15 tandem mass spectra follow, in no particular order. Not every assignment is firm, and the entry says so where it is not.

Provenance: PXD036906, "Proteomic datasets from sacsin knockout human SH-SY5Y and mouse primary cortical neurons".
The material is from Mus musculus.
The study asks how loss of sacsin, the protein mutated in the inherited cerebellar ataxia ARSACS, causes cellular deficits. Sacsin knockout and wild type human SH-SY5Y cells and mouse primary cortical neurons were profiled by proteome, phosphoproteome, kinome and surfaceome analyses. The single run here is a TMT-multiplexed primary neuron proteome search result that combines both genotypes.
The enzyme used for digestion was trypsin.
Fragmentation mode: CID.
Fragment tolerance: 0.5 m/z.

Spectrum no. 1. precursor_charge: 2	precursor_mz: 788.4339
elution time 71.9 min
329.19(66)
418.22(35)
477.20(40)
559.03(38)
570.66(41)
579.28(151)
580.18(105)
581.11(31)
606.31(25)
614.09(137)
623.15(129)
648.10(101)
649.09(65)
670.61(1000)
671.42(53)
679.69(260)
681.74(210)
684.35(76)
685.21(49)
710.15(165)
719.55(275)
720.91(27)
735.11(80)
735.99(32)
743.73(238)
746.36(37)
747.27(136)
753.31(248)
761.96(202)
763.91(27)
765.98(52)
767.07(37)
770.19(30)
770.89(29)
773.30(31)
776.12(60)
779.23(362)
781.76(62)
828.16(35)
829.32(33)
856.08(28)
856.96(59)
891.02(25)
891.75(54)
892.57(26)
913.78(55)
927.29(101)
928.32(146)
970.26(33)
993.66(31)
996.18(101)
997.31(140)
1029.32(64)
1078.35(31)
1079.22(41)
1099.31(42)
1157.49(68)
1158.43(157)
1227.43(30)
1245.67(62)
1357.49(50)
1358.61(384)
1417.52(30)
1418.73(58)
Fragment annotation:
y7: 927.29
y9 +ET: 1157.49
y9++: 579.28
b2 +[TMT6plex]-TS: 418.22
b4 +ET: 648.10
b5 +Q: 776.12
y5-H2O: 710.15
y10-NH3: 1227.43
y4-H2O or y10++: 623.15
prec-H2O++: 779.23
Leading candidate: [TMT6plex]-TSETQASAGHK[TMT6plex] as its M+1 isotope
Confidence: toss-up, 45%
Lower-ranked matches: none of these [toss-up, 55%]

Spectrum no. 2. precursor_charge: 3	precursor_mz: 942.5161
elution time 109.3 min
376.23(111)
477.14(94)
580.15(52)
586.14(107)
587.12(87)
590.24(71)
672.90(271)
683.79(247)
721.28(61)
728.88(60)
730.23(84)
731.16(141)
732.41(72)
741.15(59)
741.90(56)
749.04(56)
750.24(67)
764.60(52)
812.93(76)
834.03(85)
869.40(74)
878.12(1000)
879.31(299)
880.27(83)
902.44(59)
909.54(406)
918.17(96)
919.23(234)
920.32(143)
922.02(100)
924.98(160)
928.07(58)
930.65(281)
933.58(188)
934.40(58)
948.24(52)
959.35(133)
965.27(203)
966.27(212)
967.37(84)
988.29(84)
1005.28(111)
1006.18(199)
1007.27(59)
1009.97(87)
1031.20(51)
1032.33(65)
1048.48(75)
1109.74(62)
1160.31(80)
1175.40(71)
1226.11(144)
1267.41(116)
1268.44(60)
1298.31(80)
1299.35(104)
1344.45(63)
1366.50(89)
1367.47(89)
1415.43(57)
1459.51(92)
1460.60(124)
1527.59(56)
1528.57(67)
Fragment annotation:
y1 +K[TMT6plex]: 376.23
y2 +T: 477.14
y3 +L: 590.24
y10: 1366.50
y10++: 683.79
y11++ +D: 741.15
y13++ +NA: 834.03
y14++ +A: 869.40
b5: 731.16
b11++: 672.90
b12 +D: 1459.51
b12++: 730.23
b16++: 959.35
b17++ +T: 1009.97
b21++: 1226.11
y11-H2O++: 732.41
y6 or b15++: 909.54
y10 M+1: 1367.47
Leading candidate: [TMT6plex]-LVASMPLFANADPNFVTSMLTK[TMT6plex]
Confidence: very likely, 85%
Lower-ranked matches: none of these [long shot, 15%]
Calculated mass: 2824.5273 Da | Intensity explained: 30% | Order taken from the database: L1-M5, P6-F8, N10-A11, P13-V16, S18-M19

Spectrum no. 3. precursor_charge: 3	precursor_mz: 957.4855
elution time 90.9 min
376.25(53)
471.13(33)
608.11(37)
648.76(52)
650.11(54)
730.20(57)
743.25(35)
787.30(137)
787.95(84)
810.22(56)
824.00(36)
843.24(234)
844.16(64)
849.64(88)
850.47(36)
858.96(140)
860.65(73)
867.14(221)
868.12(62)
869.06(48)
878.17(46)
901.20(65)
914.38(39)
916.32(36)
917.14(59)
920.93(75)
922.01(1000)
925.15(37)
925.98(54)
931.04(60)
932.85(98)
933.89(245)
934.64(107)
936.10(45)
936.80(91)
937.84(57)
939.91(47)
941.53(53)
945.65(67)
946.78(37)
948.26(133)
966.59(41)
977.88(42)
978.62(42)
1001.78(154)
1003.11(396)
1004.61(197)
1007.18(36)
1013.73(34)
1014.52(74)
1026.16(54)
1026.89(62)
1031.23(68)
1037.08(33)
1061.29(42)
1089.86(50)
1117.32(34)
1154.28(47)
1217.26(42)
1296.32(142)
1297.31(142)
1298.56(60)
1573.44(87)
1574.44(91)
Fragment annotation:
y6: 650.11
y7 +C[Carbamidomethyl]: 810.22
y8 +G: 867.14
y10 +AV: 1037.08
y14: 1573.44
y14++: 787.30
y17++ +PPV: 933.89
y18++ +C[Carbamidomethyl]: 1013.73
b6: 730.20
b7 +I: 843.24
b8 +C[Carbamidomethyl]: 1003.11
b17++: 1001.78
b23++: 1298.56
y9-H2O: 948.26
y12-NH3: 1296.32
y19-H2O++: 1061.29
b7 M+1: 844.16
y8 M+1: 868.12
y12-NH3 M+1: 1297.31
y14 M+1: 1574.44
Leading candidate: [TMT6plex]-AATSVAIC[Carbamidomethyl]PPVPYYLAVGC[Carbamidomethyl]SDSSVR as its M+1 isotope
Confidence: very likely, 90%
Calculated mass: 2868.4353 Da | Intensity explained: 41% | Order taken from the database: A1-A6, P9-V11, P12-L15, A16-V17, S20-S23, V24-R25

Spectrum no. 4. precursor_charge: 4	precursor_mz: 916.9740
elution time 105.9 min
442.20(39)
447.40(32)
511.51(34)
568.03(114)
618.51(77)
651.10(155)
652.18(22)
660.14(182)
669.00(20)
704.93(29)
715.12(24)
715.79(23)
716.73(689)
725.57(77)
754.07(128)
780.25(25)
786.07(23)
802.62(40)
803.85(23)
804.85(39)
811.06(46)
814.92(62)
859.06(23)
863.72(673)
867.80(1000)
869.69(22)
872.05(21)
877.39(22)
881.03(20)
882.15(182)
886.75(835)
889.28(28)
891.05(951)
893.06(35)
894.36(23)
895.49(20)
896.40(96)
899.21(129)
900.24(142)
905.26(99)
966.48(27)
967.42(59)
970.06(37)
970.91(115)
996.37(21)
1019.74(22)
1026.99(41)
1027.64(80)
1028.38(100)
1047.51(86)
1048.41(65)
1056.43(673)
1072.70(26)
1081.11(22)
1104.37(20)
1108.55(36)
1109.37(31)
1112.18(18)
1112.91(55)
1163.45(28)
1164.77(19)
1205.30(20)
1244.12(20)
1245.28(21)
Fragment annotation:
y18++: 1108.55
b2 +[TMT6plex]-LV: 442.20
b8++: 568.03
b12++: 754.07
b14++ +NL: 867.80
y6-H2O: 877.39
Leading candidate: [TMT6plex]-LVPLQIQLTTLGNLTPPSTVFFC[Carbamidomethyl]C[Carbamidomethyl]DM[Carbamidomethyl]QER
Confidence: long shot, 35%
Lower-ranked matches: none of these [likely, 65%]

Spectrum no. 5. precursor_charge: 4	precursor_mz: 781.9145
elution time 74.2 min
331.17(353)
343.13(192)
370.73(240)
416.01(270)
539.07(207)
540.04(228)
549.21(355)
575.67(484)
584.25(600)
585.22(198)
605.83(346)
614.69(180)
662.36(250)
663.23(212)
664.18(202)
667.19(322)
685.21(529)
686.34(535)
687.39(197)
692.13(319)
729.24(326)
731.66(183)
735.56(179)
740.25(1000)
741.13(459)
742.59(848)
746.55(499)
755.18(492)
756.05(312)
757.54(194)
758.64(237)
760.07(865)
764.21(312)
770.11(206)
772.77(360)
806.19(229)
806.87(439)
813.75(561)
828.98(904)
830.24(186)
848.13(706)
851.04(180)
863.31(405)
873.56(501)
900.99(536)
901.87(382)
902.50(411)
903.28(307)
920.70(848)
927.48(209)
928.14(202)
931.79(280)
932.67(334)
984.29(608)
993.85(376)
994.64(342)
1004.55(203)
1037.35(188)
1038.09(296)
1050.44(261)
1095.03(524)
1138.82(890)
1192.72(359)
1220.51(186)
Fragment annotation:
y3 +PAR: 343.13
y6 +PHY: 740.25
y6++: 370.73
y9++ +IIK[TMT6plex]: 662.36
y11++ +QC[Carbamidomethyl]: 806.87
y12++ +L: 863.31
y12+++: 575.67
y13++ +D: 920.70
y14++ +F: 993.85
y15++ +S: 1037.35
y15+++: 692.13
y16++ +D: 1095.03
y17++ +S: 1138.82
y18++ +Y: 1220.51
y18+++: 813.75
y22+++: 931.79
b1 +[TMT6plex]-T: 331.17
b4 +PGV: 584.25
b5 +T: 685.21
b8 +YSD: 1050.44
b14++: 900.99
b17++ +IIK[TMT6plex]: 1192.72
b19+++ +PH: 873.56
b6-H2O: 830.24
b4 M+1: 585.22
y6 M+1: 741.13
Leading candidate: [TMT6plex]-TPGVTYSDSFDLQC[Carbamidomethyl]IIK[TMT6plex]PHYPAR as its M+1 isotope
Confidence: near certain, 99%
Calculated mass: 3122.6265 Da | Intensity explained: 45% | Order taken from the database: P2-V4, Q13-C14, I15-K17, P18-H19, P21-R23

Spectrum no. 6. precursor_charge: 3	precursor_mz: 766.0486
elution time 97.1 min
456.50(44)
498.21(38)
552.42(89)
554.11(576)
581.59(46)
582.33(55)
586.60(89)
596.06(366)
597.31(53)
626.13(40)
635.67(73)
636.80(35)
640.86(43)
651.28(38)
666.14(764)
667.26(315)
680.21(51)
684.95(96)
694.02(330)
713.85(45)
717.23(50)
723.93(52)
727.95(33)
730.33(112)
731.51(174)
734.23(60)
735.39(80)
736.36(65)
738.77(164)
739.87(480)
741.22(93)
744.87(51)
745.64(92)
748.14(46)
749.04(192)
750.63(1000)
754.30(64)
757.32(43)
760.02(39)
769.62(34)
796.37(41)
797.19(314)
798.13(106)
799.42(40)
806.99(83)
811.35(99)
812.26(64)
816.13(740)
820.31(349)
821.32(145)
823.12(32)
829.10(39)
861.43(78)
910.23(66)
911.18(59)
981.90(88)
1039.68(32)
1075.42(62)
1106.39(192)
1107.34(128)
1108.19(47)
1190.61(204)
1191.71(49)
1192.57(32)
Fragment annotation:
y5: 666.14
y6 +M: 797.19
y7 +L: 910.23
y9 +PV: 1106.39
y9++: 554.11
y13++: 738.77
b6: 820.31
b9++ +PEG: 552.42
b10++ +S: 596.06
b12++ +PV: 694.02
b13++ +L: 750.63
b14++ +M: 816.13
b17++ +PAY: 981.90
b10-H2O++: 586.60
b12-H2O++: 684.95
b13-H2O++: 741.22
b14-H2O++: 806.99
y13-NH3++ or y13-H2O++: 730.33
y5 M+1: 667.26
y6 M+1: 798.13
b6 M+1: 821.32
y9 M+1: 1107.34
Leading candidate: [TMT6plex]-PSTAYAPEGSPVLMPAYC[Carbamidomethyl]R
Confidence: near certain, 99%
Calculated mass: 2295.1231 Da | Intensity explained: 67% | Order taken from the database: P1-A6, P7-G9, P11-V12, P15-Y17, C18-R19

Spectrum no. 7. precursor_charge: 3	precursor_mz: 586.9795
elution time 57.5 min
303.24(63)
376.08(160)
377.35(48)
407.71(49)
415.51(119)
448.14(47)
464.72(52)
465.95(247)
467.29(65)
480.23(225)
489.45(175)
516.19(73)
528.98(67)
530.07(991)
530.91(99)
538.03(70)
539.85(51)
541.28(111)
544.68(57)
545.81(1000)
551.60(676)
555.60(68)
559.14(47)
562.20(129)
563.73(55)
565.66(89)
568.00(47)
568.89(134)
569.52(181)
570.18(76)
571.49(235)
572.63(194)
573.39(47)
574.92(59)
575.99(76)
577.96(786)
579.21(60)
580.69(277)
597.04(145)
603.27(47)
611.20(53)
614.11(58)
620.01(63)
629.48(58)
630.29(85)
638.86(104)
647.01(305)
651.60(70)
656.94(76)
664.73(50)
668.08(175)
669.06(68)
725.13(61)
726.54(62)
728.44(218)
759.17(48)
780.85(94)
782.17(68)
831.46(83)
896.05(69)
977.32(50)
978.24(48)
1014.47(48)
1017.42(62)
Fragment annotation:
y3 +YQR: 465.95
y4 +M: 597.04
y5 +A: 668.08
y8++ +SYL: 516.19
b6: 977.32
b6++: 489.45
b7++ +L: 545.81
b9++ +AM: 647.01
b10++ +Y: 728.44
b6-H2O++: 480.23
y5 M+1: 669.06
Leading candidate: [TMT6plex]-QLQQSYLAMYQR as its M+1 isotope
Confidence: very likely, 90%
Calculated mass: 1756.9133 Da | Intensity explained: 29% | Order taken from the database: Q1-Q4, S5-Y6, Q11-R12

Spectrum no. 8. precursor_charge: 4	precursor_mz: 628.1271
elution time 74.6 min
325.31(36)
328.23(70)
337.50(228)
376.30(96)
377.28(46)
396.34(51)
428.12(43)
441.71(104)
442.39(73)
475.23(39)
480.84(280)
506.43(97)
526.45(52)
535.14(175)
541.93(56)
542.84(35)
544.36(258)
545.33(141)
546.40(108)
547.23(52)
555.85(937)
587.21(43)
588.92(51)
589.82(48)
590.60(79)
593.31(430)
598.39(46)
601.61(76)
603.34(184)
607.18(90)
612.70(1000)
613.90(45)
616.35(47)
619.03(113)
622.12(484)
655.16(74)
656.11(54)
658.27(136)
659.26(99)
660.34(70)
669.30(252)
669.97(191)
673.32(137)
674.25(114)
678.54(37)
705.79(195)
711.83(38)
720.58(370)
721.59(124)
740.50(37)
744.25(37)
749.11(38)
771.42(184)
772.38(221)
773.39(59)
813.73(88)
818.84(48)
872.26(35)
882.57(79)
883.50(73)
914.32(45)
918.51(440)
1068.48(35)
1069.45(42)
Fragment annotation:
y1 +K[TMT6plex]: 376.30
y2 +V: 475.23
y4 +PT: 673.32
y4++: 337.50
y8++: 535.14
y10++ +AK[TMT6plex]: 749.11
y11++ +E: 813.73
b4: 526.45
b8++: 506.43
b9++ +A: 541.93
b10++ +K[TMT6plex]: 720.58
b14++: 918.51
Leading candidate: [TMT6plex]-GPAAENLEAK[TMT6plex]PVQAPTVK[TMT6plex] as its M+2 isotope
Confidence: near certain, 99%
Calculated mass: 2506.4728 Da | Intensity explained: 20% | Order taken from the database: G1-A4, E5-L7, P11-A14, P15-T16

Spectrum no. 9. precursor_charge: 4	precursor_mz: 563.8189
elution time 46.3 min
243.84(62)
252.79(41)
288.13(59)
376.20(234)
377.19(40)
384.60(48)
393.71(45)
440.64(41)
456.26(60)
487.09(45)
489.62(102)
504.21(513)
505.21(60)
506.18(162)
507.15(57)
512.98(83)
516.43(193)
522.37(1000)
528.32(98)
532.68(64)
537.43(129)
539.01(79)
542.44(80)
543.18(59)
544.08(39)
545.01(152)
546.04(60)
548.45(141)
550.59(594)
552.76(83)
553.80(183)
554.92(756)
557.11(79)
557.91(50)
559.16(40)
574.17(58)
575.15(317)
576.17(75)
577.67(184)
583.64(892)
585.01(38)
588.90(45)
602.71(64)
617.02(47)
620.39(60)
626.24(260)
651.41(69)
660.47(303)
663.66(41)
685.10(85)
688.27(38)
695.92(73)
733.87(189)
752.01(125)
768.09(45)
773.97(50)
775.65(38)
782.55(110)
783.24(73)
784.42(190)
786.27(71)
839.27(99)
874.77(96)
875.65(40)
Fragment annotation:
y1 +K[TMT6plex]: 376.20
y2 +Q: 504.21
y3 +A: 575.15
y4 +L: 688.27
y8++: 602.71
y9++ +N[Deamidated]: 660.47
y10++ +F: 733.87
y10+++: 489.62
y11++ +T: 784.42
b2 +[TMT6plex]-LI: 456.26
b5 +TQT: 786.27
b11+++: 522.37
b13++ +LA: 874.77
b13+++: 583.64
b12++ or y12-H2O++: 839.27
y1 M+1: 377.19
y2 M+1: 505.21
y3 M+1: 576.17
Leading candidate: [TMT6plex]-LITQTFN[Deamidated]HHNQLAQK[TMT6plex]
Confidence: toss-up, 60%
Lower-ranked matches: [TMT6plex]-LITQTFNHHN[Deamidated]QLAQK[TMT6plex] [long shot, 35%]
Localization is not certain.

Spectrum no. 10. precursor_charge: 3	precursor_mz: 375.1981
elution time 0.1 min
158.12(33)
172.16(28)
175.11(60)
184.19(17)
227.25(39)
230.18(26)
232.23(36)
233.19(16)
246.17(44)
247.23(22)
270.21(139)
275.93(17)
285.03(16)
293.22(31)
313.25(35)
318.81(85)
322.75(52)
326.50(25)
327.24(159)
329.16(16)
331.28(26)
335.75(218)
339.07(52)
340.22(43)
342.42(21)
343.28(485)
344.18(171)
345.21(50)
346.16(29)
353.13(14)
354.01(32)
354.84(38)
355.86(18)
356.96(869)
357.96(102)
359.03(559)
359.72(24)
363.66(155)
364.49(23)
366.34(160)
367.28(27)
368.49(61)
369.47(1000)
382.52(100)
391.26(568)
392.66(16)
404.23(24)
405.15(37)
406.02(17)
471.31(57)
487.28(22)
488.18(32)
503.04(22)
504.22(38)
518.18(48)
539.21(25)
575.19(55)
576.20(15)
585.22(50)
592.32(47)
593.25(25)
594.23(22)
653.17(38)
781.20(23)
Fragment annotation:
y1 +R: 175.11
y2 +A: 246.17
y3 +P: 343.28
y4 +Q: 471.31
y5++ +N: 293.22
b3 +[TMT6plex]-HGN[Deamidated]: 539.21
b3++: 270.21
b4++ +N: 327.24
b5++ +Q: 391.26
y1-NH3: 158.12
b5-H2O++ or b5-NH3++: 382.52
prec-H2O+++: 369.47
Leading candidate: [TMT6plex]-HGN[Deamidated]NQPAR
Confidence: very likely, 95%
Calculated mass: 1122.5733 Da | Intensity explained: 43% | Order taken from the database: H1-N3

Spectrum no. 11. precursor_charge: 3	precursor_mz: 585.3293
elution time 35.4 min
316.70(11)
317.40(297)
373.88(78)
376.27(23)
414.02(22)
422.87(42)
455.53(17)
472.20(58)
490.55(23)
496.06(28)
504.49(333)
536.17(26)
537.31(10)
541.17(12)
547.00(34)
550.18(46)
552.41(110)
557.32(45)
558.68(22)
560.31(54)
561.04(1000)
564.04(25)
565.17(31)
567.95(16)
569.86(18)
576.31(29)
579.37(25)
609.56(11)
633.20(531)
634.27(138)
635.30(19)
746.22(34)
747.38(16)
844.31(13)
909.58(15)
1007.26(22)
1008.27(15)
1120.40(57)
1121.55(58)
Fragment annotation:
y1 +K[TMT6plex]: 376.27
y3 +LS: 576.31
y4 +G: 633.20
y4++: 317.40
y6 +YL: 909.58
b3 +[TMT6plex]-NTD: 560.31
b5 +Q[Deamidated]G: 746.22
b8 +VYL: 1121.55
b8++: 561.04
b8-H2O++: 552.41
b7++ or y7++: 504.49
prec-H2O+++: 579.37
y4 M+1: 634.27
b5 M+1: 747.38
Leading candidate: [TMT6plex]-NTDQ[Deamidated]GVYLGLSK[TMT6plex]
Confidence: long shot, 35%
Lower-ranked matches: [TMT6plex]-N[Deamidated]TDQGVYLGLSK[TMT6plex] [long shot, 10%]; none of these [toss-up, 55%]
Localization is not certain.

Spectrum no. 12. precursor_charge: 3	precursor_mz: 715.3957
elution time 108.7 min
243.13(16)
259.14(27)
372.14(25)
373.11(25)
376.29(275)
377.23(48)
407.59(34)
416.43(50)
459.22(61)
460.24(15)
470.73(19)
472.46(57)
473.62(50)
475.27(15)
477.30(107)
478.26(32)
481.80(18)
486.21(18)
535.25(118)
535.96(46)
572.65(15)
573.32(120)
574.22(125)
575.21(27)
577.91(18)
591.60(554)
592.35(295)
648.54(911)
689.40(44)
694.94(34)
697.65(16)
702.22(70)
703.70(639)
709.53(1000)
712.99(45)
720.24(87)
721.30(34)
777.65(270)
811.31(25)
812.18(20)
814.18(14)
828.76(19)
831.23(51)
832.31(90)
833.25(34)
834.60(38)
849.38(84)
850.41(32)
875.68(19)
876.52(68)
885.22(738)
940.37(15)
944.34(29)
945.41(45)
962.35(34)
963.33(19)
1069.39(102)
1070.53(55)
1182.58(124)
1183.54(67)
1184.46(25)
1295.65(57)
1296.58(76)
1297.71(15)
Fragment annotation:
y1 +K[TMT6plex]: 376.29
y2 +T: 477.30
y4 +EN: 720.24
y5 +E: 849.38
y6 +I: 962.35
b5: 811.31
b7 +EE: 1069.39
b7++: 535.25
b8 +I: 1182.58
b9 +I: 1295.65
b9++: 648.54
b10++ +E: 712.99
b11++ +E: 777.65
b12++ +N: 834.60
b13++ +T: 885.22
y2-H2O: 459.22
y3-H2O: 573.32
y3-NH3: 574.22
y5-NH3: 832.31
y6-NH3: 945.41
b10-H2O++: 703.70
b8++ or y3: 591.60
prec-H2O+++: 709.53
y1 M+1: 377.23
y2-H2O M+1: 460.24
y2 M+1: 478.26
y3-NH3 M+1: 575.21
y4 M+1: 721.30
y5-NH3 M+1: 833.25
y5 M+1: 850.41
y6 M+1: 963.33
b7 M+1: 1070.53
b8 M+1: 1183.54
Leading candidate: [TMT6plex]-LEPLEEEIIEENTK[TMT6plex]
Confidence: near certain, 99%
Calculated mass: 2143.1666 Da | Intensity explained: 83% | Order taken from the database: L1-E5

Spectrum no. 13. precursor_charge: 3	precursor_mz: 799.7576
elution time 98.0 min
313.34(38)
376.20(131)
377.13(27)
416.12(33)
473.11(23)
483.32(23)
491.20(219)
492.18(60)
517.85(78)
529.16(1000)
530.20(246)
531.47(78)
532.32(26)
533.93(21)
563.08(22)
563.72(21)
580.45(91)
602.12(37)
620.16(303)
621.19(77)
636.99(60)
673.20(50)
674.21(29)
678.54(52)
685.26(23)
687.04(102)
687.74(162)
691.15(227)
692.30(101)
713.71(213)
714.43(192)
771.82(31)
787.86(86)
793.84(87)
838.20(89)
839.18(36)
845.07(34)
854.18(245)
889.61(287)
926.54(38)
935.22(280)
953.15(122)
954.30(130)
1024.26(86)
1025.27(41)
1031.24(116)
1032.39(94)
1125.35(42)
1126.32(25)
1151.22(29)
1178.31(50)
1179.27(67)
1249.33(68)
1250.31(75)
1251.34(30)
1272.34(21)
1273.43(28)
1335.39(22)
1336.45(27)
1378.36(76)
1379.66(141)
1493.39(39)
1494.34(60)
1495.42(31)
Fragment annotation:
y1 +K[TMT6plex]: 376.20
y2 +D: 491.20
y3 +E: 620.16
y4 +A: 691.15
y5 +F: 838.20
y6 +D: 953.15
y7 +A: 1024.26
y8 +T: 1125.35
y8++: 563.08
y10 +PL: 1335.39
b2 +[TMT6plex]-DA: 416.12
b3 +I: 529.16
b9++: 580.45
b10 +L: 1272.34
b11++ +T: 687.74
b14++ +ADF: 854.18
b15++ +A: 889.61
b16++ +E: 954.30
y2-H2O: 473.11
y3-H2O: 602.12
y4-H2O: 673.20
b12-H2O++: 713.71
y6-H2O or y15++: 935.22
prec-H2O+++: 793.84
y1 M+1: 377.13
y2 M+1: 492.18
b3 M+1: 530.20
y3 M+1: 621.19
y4 M+1: 692.30
y5 M+1: 839.18
y7 M+1: 1025.27
y8 M+1: 1126.32
Leading candidate: [TMT6plex]-DAIPEN[Ammonia-loss]LPPLTADFAEDK[TMT6plex]
Confidence: likely, 70%
Lower-ranked matches: none of these [long shot, 30%]

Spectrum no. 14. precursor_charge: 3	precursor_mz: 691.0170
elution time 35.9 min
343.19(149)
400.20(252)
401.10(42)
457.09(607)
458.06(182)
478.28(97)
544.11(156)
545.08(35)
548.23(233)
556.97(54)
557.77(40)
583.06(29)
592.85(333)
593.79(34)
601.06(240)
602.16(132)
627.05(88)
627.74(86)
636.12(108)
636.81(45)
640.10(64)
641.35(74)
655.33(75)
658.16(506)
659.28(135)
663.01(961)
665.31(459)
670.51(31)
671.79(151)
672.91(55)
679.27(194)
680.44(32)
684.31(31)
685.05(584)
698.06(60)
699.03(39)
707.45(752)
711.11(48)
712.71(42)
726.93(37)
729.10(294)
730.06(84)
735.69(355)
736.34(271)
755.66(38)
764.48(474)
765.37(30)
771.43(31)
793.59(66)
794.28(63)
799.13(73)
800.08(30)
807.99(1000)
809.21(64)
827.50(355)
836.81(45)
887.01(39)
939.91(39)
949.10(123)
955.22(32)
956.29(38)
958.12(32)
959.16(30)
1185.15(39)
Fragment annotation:
y3 +PQR: 400.20
y4 +G: 457.09
y5 +S: 544.11
y6 +G: 601.06
y7 +G: 658.16
y8 +A: 729.10
b1 +[TMT6plex]-L: 343.19
b5: 655.33
b8 +DNA: 955.22
b8++: 478.28
b11++ +SAA: 592.85
b12++ +S: 636.12
b13++ +A: 671.79
b14++ +A: 707.45
b15++ +G: 735.69
b16++ +G: 764.48
b17++ +S: 807.99
b20++ +GPQ: 949.10
y6-H2O: 583.06
y7-H2O: 640.10
y8-H2O: 711.11
b10-H2O++: 548.23
b13-H2O++: 663.01
b18-H2O++: 827.50
prec-H2O+++: 685.05
y3 M+1: 401.10
y4 M+1: 458.06
y5 M+1: 545.08
y7 M+1: 659.28
y8 M+1: 730.06
Leading candidate: [TMT6plex]-LPGGTDNASAASAAGGSGPQR
Confidence: near certain, 99%
Calculated mass: 2070.0293 Da | Intensity explained: 77% | Order taken from the database: P2-T5, D6-A8, S9-A11, P19-Q20

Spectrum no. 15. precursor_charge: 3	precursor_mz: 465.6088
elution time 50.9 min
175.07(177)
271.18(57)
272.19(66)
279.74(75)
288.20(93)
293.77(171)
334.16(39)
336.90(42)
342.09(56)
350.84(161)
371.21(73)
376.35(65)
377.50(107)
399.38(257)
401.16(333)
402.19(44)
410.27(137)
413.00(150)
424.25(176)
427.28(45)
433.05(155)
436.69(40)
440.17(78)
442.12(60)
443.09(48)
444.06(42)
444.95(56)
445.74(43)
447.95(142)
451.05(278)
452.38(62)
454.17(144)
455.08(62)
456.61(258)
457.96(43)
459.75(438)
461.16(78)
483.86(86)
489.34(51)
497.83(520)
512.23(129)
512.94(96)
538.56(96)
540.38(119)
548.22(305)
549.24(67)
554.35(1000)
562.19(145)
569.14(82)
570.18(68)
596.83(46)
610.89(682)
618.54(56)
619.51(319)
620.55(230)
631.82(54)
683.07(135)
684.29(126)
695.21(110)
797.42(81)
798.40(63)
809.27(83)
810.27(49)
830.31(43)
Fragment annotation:
y1 +R: 175.07
y2 +L: 288.20
y3 +I: 401.16
y4 +F: 548.22
y5 +F: 695.21
y6 +N: 809.27
b3++ +[TMT6plex]-RAE: 293.77
b4++ +N: 350.84
b5++ +F: 424.25
b6++ +F: 497.83
b7++ +I: 554.35
b8++ +L: 610.89
b2-NH3: 440.17
b3-NH3: 569.14
prec-H2O+++: 459.75
y3 M+1: 402.19
y4 M+1: 549.24
y6 M+1: 810.27
Leading candidate: [TMT6plex]-RAENFFILR
Confidence: near certain, 99%
Calculated mass: 1393.8033 Da | Intensity explained: 50% | Order taken from the database: R1-E3